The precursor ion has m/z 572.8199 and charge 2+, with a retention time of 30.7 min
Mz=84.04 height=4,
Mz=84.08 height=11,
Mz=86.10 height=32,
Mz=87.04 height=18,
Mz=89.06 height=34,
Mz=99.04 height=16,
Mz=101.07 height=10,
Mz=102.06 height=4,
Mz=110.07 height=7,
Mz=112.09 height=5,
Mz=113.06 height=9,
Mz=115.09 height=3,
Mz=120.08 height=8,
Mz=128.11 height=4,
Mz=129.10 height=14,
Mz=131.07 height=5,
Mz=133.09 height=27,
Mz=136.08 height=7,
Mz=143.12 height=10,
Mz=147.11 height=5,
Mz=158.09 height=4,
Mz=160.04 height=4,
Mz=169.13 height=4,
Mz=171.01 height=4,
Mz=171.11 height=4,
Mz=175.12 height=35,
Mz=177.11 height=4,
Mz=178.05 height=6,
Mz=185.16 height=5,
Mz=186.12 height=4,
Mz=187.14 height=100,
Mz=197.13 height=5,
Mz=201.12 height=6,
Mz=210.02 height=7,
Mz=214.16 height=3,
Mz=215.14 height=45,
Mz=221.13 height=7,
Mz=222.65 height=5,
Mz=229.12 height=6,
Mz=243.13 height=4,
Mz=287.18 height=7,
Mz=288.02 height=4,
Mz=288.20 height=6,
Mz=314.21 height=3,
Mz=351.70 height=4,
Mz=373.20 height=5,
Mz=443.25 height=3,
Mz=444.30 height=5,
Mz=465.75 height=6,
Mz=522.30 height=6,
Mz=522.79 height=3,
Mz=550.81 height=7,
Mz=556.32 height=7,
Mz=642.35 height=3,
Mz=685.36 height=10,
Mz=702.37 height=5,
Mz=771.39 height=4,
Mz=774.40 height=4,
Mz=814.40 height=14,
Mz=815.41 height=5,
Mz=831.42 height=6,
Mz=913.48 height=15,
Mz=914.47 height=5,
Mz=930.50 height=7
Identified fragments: y(1) = 175.12 | y(2) = 288.20 | y(3) = 444.30 | y(4)++ = 287.18 | y(5)++ = 351.70 | y(6) = 831.42 | y(7) = 930.50 | y(7)++ = 465.75 | y(8)++ = 522.30 | b(2) = 215.14 | b(3) = 314.21 | b(4) = 443.25 | y(1)-NH3 = 158.09 | y(4)-NH3 = 556.32 | y(5)-NH3 = 685.36 | y(6)-NH3 = 814.40 | y(7)-NH3 = 913.48 | b(2)-H2O = 197.13 | a(2) = 187.14 | internal-VE-CO = 201.12 | internal-VE = 229.12 | E-H2O immonium = 84.04 | L/I immonium = 86.10 | E immonium = 102.06 | R-NH3 immonium = 112.09
Candidates:
1. TLVEEERLR - confident
Error: +0.4 ppm; Intensity explained: 54%; Bond coverage: 8 of 8; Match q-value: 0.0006; From protein: SRC kinase signaling inhibitor 1 (Srcin1, Q9QWI6)

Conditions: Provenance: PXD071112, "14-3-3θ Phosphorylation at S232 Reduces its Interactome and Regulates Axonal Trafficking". Sample organism: Mus musculus. Sample details: material: cerebral cortex; genotype: 14-3-3θ S232A knock-in; sex: female; time: 3 months of age; extract: anti-14-3-3θ immunoprecipitation. Digestion of the proteins employed trypsin. Instrument and fragmentation method: LTQ Orbitrap Velos, HCD.